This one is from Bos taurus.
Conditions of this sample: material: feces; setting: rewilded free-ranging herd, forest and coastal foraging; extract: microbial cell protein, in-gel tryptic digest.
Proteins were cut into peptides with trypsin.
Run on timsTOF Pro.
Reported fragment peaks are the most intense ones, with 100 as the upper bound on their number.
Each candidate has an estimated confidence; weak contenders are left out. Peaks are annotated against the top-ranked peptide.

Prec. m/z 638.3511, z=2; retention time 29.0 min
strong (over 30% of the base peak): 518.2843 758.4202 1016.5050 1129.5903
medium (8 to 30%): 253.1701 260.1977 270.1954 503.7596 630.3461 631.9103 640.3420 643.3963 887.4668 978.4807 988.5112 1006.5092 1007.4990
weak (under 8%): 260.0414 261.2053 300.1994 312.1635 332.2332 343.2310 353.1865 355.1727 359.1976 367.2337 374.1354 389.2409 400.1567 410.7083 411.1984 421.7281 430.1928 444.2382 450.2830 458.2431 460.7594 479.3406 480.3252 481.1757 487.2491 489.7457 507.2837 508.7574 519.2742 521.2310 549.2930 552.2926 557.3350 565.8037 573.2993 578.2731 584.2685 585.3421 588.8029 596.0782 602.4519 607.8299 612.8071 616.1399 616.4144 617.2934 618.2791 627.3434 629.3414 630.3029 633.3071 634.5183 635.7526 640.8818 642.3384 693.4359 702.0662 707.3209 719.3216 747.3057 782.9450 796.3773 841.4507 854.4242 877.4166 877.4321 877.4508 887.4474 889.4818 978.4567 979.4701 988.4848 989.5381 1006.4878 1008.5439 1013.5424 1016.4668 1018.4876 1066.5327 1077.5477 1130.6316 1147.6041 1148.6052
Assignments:
260.1977 y2
389.2409 y3
518.2843 y4
633.3071 y5
796.3773 y6
1006.5092 y8
503.7596 y8(2+)
270.1954 b2
480.3252 b4
643.3963 b5
758.4202 b6
887.4668 b7
444.2382 b7(2+)
1016.5050 b8
508.7574 b8(2+)
1129.5903 b9
988.5112 y8-H2O
573.2993 y9-NH3(2+)
253.1701 b2-NH3
629.3414 parent-H2O(2+)
618.2791 PIYDE internal
Proposed sequence: LRPIYDEELK
Match confidence: 99%
Monoisotopic mass: 1274.6871 Da